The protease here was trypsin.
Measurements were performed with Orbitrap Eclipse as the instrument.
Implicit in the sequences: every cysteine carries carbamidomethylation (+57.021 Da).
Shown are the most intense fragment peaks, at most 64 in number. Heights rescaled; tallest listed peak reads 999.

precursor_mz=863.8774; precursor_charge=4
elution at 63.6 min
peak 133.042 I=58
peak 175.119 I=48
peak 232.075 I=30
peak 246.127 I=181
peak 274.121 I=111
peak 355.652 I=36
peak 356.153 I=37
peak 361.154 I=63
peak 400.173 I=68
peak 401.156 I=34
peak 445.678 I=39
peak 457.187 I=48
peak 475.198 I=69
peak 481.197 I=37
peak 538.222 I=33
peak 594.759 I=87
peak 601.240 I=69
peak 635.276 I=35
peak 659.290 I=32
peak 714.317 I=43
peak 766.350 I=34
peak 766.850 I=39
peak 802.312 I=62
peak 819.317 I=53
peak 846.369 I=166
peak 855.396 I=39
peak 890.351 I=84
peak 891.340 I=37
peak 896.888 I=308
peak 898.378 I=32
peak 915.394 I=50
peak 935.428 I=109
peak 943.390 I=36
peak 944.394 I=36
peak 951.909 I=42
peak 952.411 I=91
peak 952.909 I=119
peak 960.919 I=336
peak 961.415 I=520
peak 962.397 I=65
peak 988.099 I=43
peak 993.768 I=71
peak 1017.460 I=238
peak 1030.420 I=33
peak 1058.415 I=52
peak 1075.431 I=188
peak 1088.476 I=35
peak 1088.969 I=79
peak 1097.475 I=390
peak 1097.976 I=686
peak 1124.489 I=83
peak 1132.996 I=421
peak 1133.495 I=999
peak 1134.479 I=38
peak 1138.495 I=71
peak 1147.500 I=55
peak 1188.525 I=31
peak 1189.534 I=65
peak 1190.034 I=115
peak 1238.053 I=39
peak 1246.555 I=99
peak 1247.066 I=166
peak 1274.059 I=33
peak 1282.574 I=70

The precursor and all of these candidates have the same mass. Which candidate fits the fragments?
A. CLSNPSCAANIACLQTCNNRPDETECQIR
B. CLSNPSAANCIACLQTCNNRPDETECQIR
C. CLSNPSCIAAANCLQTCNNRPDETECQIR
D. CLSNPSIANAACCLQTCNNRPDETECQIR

Candidate A. Compare the matched b and y ions: 20 for A, 18 for B, 15 for C and 13 for D.

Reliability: secure
Peak labels: a1 at 133.042; y1 at 175.119; internal CA at 232.075; a2 at 246.127; b2 at 274.121; b3 at 361.154; b4-H2O at 457.187; b4 at 475.198; internal PSCAAN at 601.240; b6 at 659.290; y12²⁺ at 766.350; y12²⁺ isotope at 766.850; b7 at 819.317; y13²⁺ at 846.369; b8 at 890.351; y14²⁺ at 896.888; y7 at 935.428; y15-H2O²⁺ at 951.909; y15-NH3²⁺ at 952.411; y15-NH3²⁺ isotope at 952.909; y15²⁺ at 960.919; y15²⁺ isotope at 961.415; y16²⁺ at 1017.460; b10-NH3 at 1058.415; b10 at 1075.431; y17-H2O²⁺ at 1088.476; y17-NH3²⁺ at 1088.969; y17²⁺ at 1097.475; y17²⁺ isotope at 1097.976; y18-NH3²⁺ at 1124.489; y18²⁺ at 1132.996; y18²⁺ isotope at 1133.495; y9 at 1147.500; b11 at 1188.525; y19²⁺ at 1189.534; y19²⁺ isotope at 1190.034; y20-NH3²⁺ at 1238.053; y20²⁺ at 1246.555; y20²⁺ isotope at 1247.066